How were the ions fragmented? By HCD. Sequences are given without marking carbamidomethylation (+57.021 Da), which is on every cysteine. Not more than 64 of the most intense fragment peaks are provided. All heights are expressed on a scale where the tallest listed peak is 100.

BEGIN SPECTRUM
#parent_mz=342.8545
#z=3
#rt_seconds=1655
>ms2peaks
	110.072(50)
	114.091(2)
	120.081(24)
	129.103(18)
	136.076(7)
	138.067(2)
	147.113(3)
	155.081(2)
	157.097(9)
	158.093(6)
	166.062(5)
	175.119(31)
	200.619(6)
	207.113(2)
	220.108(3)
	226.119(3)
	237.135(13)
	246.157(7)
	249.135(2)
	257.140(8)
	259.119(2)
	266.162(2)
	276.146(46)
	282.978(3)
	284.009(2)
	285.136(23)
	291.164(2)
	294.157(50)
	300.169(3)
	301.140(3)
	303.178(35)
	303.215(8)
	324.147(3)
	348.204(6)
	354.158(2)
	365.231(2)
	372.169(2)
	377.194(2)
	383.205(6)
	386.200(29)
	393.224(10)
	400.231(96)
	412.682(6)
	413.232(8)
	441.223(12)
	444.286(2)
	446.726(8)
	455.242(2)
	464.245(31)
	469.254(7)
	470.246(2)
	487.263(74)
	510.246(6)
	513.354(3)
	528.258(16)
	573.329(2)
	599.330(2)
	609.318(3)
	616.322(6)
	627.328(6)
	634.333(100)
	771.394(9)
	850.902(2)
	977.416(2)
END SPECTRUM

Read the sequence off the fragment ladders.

Precursor m/z 342.8545 at 3+ works out to 1025.542 Da neutral mass.

We read the y series from the C-terminus, starting from water plus a proton (19.018):
y1 175.119: +156.101 = R
y2 246.157: +71.038 = A
y3 303.178: +57.021 = G
y4 400.231: +97.053 = P
y5 487.263: +87.032 = S
y6 634.333: +147.070 = F
y7 771.394: +137.061 = H
Delta mass, final y ion to intact peptide (MH+): 255.15 = a mass that would fit R + V

The b-ion series, read from the N-terminus, with a start of 1.007 (one proton):
b? 157.097: +156.090 = a mass that would fit R, or G + V
b? 393.224: +236.127 = a mass that would fit H + V
b? 627.328: +234.104 = a mass that would fit A + Y, or F + S, or H + P

Given the precursor mass, the b ion at 157.097 and the y ion at 771.394 break bonds that are 99.07 apart: V

Result: [156.090 Da]VHFSPGAR, incomplete where a mass is shown.

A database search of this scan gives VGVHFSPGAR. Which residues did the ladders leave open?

156.090 Da is VG, whose residues add up to 156.090.
Total: 1025.541 Da calculated, 1025.542 Da from the precursor.

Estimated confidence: firm, 99%
Ion assignments: {"y1": 175.119, "y2": 246.157, "y3": 303.178, "y4": 400.231, "y4(2+)": 200.619, "y5": 487.263, "y6": 634.333, "y7": 771.394, "y7(2+)": 386.200, "y9(2+)": 464.245, "b2": 157.097, "b4": 393.224, "b6": 627.328, "y1-NH3": 158.093, "y4-NH3": 383.205, "y5-H2O": 469.254, "y6-H2O": 616.322, "y7-H2O(2+)": 377.194, "y9-H2O(2+)": 455.242, "b6-H2O": 609.318, "a2": 129.103, "a4": 365.231, "a6": 599.330, "int. PG": 155.081, "int. PGA": 226.119, "int. VH": 237.135, "int. HF-CO": 257.140, "int. HF": 285.136, "int. GVH": 294.157, "int. HFS-H2O": 354.158, "int. HFS": 372.169, "int. GVHF": 441.223, "imm. H": 110.072, "imm. F": 120.081}